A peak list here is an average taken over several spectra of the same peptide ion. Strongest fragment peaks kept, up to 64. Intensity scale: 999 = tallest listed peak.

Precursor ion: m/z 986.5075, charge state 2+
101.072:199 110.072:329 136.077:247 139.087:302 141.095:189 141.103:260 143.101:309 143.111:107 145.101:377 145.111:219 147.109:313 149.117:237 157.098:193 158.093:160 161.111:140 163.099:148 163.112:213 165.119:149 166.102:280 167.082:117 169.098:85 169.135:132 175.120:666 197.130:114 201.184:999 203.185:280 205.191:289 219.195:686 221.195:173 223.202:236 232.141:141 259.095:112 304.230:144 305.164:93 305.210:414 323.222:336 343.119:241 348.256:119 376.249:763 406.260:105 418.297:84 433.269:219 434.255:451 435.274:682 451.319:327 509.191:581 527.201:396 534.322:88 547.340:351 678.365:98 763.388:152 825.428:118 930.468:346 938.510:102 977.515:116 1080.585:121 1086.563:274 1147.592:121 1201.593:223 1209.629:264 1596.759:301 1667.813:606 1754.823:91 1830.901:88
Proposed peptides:
1. [+304.2054]-AGTGGDEAALFAGDLFR, probability 0.99
Modifications: an iTRAQ 8-plex tag on the N-terminus; Molecular formula: C80[13C]7H134N23[15N]O28; Monoisotopic mass: 1971.0005 Da; Share of listed intensity explained: 27%; Bond coverage: 10 of 16; Organism: Escherichia coli
Matched peaks: 175.120 y1; 435.274 y3; 678.365 y6; 825.428 y7; 938.510 y8; 1080.585 y10; 1209.629 y11; 1596.759 y16; 376.249 b1; 433.269 b2; 534.322 b3; 763.388 b6; 1147.592 b10; 158.093 y1-NH3; 305.164 y2-NH3; 348.256 a1; 977.515 prec-H2O²⁺; 305.210 intact tag

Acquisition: Source organism: Escherichia coli. The peptide ions were fragmented by HCD.